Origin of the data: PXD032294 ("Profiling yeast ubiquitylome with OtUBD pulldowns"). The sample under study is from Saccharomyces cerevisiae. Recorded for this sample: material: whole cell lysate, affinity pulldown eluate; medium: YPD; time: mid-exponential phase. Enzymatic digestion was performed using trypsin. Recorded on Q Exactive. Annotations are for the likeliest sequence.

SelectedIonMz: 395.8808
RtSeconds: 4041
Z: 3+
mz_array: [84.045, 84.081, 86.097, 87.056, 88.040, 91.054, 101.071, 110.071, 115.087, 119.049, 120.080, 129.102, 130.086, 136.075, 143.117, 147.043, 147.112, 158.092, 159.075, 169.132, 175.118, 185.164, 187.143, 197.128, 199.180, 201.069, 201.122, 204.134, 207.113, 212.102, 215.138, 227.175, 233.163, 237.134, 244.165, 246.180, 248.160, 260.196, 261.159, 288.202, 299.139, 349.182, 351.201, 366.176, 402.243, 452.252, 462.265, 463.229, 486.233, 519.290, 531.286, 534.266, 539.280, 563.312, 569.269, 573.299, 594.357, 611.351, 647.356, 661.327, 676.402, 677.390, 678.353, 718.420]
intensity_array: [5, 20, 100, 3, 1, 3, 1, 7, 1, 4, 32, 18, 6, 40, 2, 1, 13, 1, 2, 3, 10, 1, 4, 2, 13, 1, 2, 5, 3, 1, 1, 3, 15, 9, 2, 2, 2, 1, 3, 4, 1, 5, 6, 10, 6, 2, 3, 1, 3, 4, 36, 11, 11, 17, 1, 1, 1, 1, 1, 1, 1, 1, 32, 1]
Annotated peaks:
mz,ion
84.045,immonium E-H2O
84.081,immonium K-NH3
86.097,immonium L/I
110.071,immonium H
120.080,immonium F
129.102,y1-H2O+
130.086,y1-NH3+
147.112,y1+
201.122,internal IS
204.134,y2+
237.134,b2+
351.201,y3+
366.176,b3+
452.252,y4+
463.229,b4+
534.266,b5+
539.280,y5+
647.356,b6+
Possible sequences:
1. VHEPAISTFGK - 99%
Modifications: none; Calculated mass: 1184.6190 Da; Precursor mass error: +1.3 ppm; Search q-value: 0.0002; Measured neutral mass: 1184.621 Da